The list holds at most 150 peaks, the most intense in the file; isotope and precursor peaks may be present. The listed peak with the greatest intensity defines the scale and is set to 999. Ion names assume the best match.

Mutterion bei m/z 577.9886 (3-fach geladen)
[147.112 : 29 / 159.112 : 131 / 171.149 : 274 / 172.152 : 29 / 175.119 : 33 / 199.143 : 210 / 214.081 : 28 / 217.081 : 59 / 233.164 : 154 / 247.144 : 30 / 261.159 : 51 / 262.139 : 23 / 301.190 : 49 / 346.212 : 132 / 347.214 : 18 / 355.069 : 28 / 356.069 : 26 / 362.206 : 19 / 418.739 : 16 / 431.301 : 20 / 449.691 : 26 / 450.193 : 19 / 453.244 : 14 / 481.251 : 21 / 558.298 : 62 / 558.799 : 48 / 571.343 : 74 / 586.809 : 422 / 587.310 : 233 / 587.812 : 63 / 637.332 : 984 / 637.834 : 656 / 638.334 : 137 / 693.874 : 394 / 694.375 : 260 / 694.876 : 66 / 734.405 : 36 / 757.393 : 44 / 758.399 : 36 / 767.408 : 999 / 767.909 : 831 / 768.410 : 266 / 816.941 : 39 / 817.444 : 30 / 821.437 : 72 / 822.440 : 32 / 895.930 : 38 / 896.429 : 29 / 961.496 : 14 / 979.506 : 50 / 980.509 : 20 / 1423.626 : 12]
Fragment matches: 175.119 (y1) | 558.298 (y12(2+)) | 586.809 (y13(2+)) | 637.332 (y14(2+)) | 693.874 (y15(2+)) | 767.408 (y16(2+)) | 816.941 (y17(2+)) | 199.143 (b2) | 346.212 (b3) | 757.393 (y7-17) | 171.149 (a2) | 233.164 (int(FI-28)) | 247.144 (int(VF)) | 261.159 (int(FI)) | 362.206 (int(FIT)) | 172.152 (a2+i) | 347.214 (b3+i) | 558.799 (y12(2+)+i) | 587.310 (y13(2+)+i) | 587.812 (y13(2+)+2i) | 637.834 (y14(2+)+i) | 638.334 (y14(2+)+2i) | 694.375 (y15(2+)+i) | 694.876 (y15(2+)+2i) | 758.399 (y7-17+i) | 767.909 (y16(2+)+i) | 768.410 (y16(2+)+2i) | 817.444 (y17(2+)+i)
Candidate sequences:
1) VVFITGGGAGVGAEVSRR, 0.90
Elemental formula: C75H126N24O23
Error: +0.7 ppm
Further peaks fit a co-eluting peptide: SSGTSYPDVLK (2+), giving 147.112 (y1) | 571.343 (y5) | 734.405 (y6) | 821.437 (y7) | 979.506 (y9)

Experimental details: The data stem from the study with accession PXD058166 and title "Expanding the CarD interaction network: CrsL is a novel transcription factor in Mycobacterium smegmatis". The sample was sourced from Mycolicibacterium smegmatis. Sample conditions: material: cells; genotype: wild type (untagged); time: stationary phase (24 h); medium: Middlebrook 7H9 with 0.2% glycerol and 0.05% Tween 80; extract: anti-FLAG immunoprecipitation eluate. Enzymatic digestion was performed using trypsin. Fragmentation was carried out by HCD, with Orbitrap Fusion Lumos as the instrument.